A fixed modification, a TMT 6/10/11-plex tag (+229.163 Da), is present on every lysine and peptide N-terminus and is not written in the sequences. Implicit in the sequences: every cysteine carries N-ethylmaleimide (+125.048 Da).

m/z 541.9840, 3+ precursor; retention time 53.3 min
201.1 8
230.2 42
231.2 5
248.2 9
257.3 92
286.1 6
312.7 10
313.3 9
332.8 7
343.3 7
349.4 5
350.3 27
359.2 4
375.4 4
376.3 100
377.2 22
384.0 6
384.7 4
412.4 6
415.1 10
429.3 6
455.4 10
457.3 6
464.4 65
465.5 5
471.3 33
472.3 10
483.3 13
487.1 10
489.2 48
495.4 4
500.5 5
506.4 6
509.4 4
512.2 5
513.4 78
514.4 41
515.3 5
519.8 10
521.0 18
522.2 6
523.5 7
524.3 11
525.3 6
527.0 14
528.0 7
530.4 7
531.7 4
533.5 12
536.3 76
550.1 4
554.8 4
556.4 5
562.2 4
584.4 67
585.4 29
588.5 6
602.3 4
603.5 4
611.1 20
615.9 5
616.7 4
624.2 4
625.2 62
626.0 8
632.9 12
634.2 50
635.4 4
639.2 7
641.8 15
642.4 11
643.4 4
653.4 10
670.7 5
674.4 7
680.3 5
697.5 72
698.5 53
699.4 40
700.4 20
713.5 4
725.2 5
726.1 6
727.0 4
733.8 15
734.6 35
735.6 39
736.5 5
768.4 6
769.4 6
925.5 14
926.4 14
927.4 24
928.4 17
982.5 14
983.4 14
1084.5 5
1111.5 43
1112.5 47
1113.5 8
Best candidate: LQLLCGEHK
Match confidence: 0.99
Mods: only the fixed ones
Chemical formula: C67[13C]8H124N16[15N]2O19S
Precursor mass error: +5.0 ppm
Intensity explained: 51%
Species: Mus musculus
Neutral mass: 1622.930 Da
What each peak is: 257.3 y_2++; 343.3 b_1+; 349.4 b_4++; 350.3 y_4++; 359.2 y_1-NH3+; 376.3 y_1+; 377.2 y_1+ M+1; 455.4 y_5-H2O++; 464.4 y_5++; 471.3 b_2+; 472.3 b_2+ M+1; 513.4 y_2+; 521.0 y_6++; 536.3 prec-H2O+++; 584.4 b_3+; 585.4 b_3+ M+1; 625.2 b_8++; 641.8 y_8++; 642.4 y_3+; 643.4 y_3+ M+1; 697.5 b_4+; 925.5 b_5+; 927.4 y_5+; 928.4 y_5+ M+1; 982.5 b_6+; 1111.5 b_7+

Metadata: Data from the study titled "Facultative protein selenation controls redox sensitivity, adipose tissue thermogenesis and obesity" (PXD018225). The sample analysed here came from Mus musculus. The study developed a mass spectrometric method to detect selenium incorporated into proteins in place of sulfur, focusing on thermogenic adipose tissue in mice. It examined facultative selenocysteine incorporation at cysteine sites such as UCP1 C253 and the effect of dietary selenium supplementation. Peptides were generated by digestion with trypsin. The measurements used LTQ Orbitrap Velos as the mass spectrometer and CID for fragmentation. Fragment masses are of low resolution, good to about 0.5 m/z.